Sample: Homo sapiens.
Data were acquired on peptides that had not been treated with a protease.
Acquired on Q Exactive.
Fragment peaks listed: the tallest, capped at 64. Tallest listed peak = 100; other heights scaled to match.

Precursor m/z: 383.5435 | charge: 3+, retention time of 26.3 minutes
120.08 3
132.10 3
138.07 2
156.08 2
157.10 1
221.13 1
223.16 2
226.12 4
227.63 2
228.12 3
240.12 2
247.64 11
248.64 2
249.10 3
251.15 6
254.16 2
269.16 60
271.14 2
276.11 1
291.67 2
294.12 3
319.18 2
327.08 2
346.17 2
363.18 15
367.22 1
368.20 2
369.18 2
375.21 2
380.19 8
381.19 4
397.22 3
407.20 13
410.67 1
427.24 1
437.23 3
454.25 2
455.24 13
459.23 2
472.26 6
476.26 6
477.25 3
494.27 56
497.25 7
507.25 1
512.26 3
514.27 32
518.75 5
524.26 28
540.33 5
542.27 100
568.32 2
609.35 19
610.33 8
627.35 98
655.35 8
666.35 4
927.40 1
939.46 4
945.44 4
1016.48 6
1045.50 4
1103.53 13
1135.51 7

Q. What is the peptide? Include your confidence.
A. SPRNSLPQHL
Match confidence: high, 99%

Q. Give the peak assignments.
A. 132.10 y(1)+ | 157.10 a(2)+ | 226.12 internal-PQ | 228.12 b(4)++ | 247.64 y(4)++ | 251.15 y(2)-H2O+ | 254.16 internal-PR | 269.16 y(2)+ | 319.18 b(6)-H2O++ | 363.18 internal-PQH | 380.19 y(3)-NH3+ | 397.22 y(3)+ | 427.24 a(4)+ | 437.23 b(4)-H2O+ | 455.24 b(4)+ | 476.26 y(4)-H2O+ | 494.27 y(4)+ | 514.27 a(5)+ | 524.26 b(5)-H2O+ | 542.27 b(5)+ | 568.32 internal-PRNSL | 627.35 a(6)+ | 655.35 b(6)+

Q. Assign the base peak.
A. At m/z 542.27 the ion is b(5)+, which denotes the first 5 residues (SPRNS), charge 1+.

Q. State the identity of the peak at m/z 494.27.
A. The peak at m/z 494.27 is y(4)+: the last 4 residues (PQHL), charge 1+.